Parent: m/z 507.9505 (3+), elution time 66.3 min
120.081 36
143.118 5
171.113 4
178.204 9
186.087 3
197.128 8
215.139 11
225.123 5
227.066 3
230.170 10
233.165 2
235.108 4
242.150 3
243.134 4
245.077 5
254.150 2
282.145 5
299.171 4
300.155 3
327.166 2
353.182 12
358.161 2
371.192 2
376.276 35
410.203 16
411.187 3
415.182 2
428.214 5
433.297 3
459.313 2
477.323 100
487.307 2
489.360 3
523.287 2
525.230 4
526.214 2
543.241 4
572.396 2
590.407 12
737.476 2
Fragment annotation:
  120.081 imm F
  143.118 internal GL-CO
  171.113 internal GL
  186.087 internal QG
  215.139 a2
  225.123 b2-H2O
  227.066 internal ED-H2O
  230.170 whole tag
  242.150 internal LQ
  243.134 b2
  245.077 internal ED
  282.145 internal GLE-H2O
  299.171 internal LQG
  300.155 internal GLE
  353.182 b3-H2O
  358.161 internal LED
  371.192 b3
  376.276 y1
  410.203 b4-H2O
  411.187 b4-NH3
  415.182 internal GLED
  428.214 b4
  459.313 y2-H2O
  477.323 y2
  523.287 b5-H2O
  572.396 y3-H2O
  590.407 y3
  737.476 y4
ID: ELQGLEDFITK(tmt) (confidence 99%)
Calculated mass: 1520.8289 Da | Backbone bonds with an ion: 7 of 10 | Order taken from the database: E1-L2, L5-D7

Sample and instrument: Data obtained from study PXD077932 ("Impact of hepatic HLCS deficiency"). The sample was sourced from Mus musculus. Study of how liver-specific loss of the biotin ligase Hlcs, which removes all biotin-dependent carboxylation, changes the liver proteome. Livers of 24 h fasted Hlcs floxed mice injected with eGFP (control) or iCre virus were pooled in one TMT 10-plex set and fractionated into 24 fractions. Recorded for this sample: run type: fraction series; material: liver; genotype: Hlcs floxed; time: 24 h fasted; tmt mix: eGFP-injected control and iCre-injected Hlcs liver knockout; fraction: 15. The digestion used trypsin. Instrument: Orbitrap Fusion Lumos; fragmentation: HCD.